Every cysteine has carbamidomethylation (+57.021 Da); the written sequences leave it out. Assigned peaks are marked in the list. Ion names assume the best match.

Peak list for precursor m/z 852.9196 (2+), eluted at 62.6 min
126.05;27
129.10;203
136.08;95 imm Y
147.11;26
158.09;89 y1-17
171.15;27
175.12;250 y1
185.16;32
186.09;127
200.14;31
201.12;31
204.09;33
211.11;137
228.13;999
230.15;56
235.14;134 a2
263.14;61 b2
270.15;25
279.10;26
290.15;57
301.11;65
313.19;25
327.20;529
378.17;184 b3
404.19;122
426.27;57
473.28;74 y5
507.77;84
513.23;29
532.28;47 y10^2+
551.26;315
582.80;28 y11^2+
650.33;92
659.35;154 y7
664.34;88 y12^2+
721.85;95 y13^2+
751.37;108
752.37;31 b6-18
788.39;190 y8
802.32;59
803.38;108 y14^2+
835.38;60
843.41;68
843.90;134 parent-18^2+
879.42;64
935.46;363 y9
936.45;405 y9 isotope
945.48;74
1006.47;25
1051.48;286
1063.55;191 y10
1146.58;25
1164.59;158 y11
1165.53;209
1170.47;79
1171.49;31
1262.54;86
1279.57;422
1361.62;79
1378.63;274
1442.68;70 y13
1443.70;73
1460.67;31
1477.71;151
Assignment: VYDYTKFEGEGAAVR [0.99]
Modified residues: none
Calculated mass: 1703.8155 Da
Cleavages seen: 10 of 14
Neutral mass: 1703.825 Da
Residues the ladder does not order: G9-E10, G11-V14

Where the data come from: Protein cleavage by trypsin.